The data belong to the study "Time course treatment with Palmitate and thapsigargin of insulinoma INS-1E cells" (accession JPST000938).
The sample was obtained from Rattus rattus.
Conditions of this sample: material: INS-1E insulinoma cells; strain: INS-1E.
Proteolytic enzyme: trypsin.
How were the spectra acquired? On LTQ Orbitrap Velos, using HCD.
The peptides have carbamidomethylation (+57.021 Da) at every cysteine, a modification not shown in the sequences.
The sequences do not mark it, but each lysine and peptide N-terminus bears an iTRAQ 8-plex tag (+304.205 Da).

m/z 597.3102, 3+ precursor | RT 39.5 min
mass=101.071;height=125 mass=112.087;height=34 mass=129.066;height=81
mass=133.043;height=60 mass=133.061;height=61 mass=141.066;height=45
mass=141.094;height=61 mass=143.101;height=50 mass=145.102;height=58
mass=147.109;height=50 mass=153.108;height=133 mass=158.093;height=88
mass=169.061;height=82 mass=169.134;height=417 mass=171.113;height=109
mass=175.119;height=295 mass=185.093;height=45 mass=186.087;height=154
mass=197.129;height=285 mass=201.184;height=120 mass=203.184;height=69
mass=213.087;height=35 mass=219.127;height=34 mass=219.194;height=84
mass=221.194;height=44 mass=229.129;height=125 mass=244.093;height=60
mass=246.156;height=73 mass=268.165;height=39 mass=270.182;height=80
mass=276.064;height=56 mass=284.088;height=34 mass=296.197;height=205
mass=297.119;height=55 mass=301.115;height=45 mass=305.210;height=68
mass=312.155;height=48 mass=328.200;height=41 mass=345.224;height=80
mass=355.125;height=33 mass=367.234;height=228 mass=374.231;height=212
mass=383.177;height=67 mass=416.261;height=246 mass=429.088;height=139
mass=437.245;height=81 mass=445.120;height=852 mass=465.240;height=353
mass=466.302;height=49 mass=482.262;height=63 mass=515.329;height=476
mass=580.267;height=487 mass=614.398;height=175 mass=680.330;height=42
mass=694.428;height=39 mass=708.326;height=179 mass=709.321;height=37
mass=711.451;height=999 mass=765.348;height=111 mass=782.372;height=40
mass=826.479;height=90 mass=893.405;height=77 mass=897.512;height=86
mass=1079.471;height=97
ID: CDQGQADPVVAVAR (confident)
PTMs: only the fixed ones | Molecular formula: C67[13C]7H124N23[15N]O25S | Precursor mass error: -0.4 ppm | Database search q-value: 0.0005 | Order not shown by the fragments: none
Fragment matches:
mz,ion
101.07,Q immonium
112.09,R-NH3 immonium
133.04,C(cam) immonium
158.09,y1-NH3
169.13,internal PV-CO
171.11,internal VA
175.12,y1
185.09,internal DP-CO
186.09,internal QG
197.13,internal PV
213.09,internal DP
229.13,y2-NH3
244.09,internal DQ
246.16,y2
270.18,internal VVA
296.20,internal PVV
301.12,internal DQG
305.21,whole tag
312.16,internal DPV
328.20,y3-NH3
345.22,y3
367.23,internal PVVA
416.26,y4
437.25,a1
465.24,b1
466.30,internal PVVAV
515.33,y5
580.27,b2
614.40,y6
680.33,a3
694.43,y7-NH3
708.33,b3
709.32,b3 iso1
711.45,y7
765.35,b4
826.48,y8
893.41,b5
897.51,y9
1079.47,b7